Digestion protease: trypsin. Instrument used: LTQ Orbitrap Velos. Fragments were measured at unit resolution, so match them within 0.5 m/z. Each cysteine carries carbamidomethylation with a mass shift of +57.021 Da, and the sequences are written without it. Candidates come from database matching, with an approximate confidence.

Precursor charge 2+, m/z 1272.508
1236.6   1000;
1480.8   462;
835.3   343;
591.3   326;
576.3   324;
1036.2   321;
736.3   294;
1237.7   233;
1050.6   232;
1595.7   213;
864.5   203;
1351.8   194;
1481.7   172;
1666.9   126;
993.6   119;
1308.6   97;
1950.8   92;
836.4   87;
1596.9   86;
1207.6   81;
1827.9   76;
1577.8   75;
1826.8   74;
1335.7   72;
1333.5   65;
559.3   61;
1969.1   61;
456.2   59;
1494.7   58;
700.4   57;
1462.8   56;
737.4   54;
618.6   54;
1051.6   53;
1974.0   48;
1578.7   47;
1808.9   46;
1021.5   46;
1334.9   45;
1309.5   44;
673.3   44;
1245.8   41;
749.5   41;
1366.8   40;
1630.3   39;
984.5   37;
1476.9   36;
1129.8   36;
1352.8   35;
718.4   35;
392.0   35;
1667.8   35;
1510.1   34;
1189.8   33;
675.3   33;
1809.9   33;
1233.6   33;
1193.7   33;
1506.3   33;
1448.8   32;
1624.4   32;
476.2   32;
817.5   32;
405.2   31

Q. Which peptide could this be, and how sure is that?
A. ETGWPFCADEDWGEKCPSGCR
Match probability: 99%

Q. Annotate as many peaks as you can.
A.
y5	576.3
b6-H2O	700.4
y6	736.3
y6 M+1	737.4
y7	864.5
y8	993.6
y17²⁺	1036.2
y9	1050.6
y9 M+1	1051.6
b10	1193.7
y10	1236.6
y10 M+1	1237.7
b11	1308.6
b11 M+1	1309.5
y11	1351.8
y11 M+1	1352.8
y12-H2O	1462.8
y12	1480.8
y12 M+1	1481.7
b12	1494.7
y13-H2O	1577.8
y13	1595.7
y13 M+1	1596.9
y14	1666.9
y14 M+1	1667.8
b15	1808.9
y15	1826.8
y15 M+1	1827.9
b16-H2O	1950.8
y16	1974.0